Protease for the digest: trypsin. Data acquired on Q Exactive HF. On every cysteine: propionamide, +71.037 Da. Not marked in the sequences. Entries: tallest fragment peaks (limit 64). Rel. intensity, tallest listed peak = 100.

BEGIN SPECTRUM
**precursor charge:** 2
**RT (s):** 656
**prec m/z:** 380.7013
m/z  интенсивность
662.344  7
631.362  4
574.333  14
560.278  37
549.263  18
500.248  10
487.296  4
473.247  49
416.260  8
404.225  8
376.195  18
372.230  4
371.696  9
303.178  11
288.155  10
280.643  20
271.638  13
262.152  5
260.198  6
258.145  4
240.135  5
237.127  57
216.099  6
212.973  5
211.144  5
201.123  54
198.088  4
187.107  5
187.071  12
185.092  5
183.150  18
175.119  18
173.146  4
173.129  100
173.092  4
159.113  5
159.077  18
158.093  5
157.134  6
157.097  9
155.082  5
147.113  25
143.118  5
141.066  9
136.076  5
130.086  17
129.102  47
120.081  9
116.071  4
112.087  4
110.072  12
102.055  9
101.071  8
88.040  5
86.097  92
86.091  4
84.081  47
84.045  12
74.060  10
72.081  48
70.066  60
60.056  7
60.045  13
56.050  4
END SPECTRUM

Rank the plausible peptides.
{"SLSPGSGR": "probable"}

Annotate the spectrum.
60.045,a_1
70.066,immonium P
86.097,immonium L/I
112.087,immonium R-17
155.082,internal-PG
157.097,internal-SP-28
158.093,y_1-17
173.129,a_2
175.119,y_1
185.092,internal-SP
201.123,b_2
237.127,y_5^2
271.638,y_6-18^2
280.643,y_6^2
288.155,b_3
371.696,precursor-18^2
376.195,y_4
473.247,y_5
560.278,y_6

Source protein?
Ubiquitin conjugation factor E4 (UBE4B, A6QNS2), residues 636 to 643.

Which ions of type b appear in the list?
b2 and b3.

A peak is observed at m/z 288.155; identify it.
m/z 288.155 = b_3; the first 3 residues (SLS), charge 1+.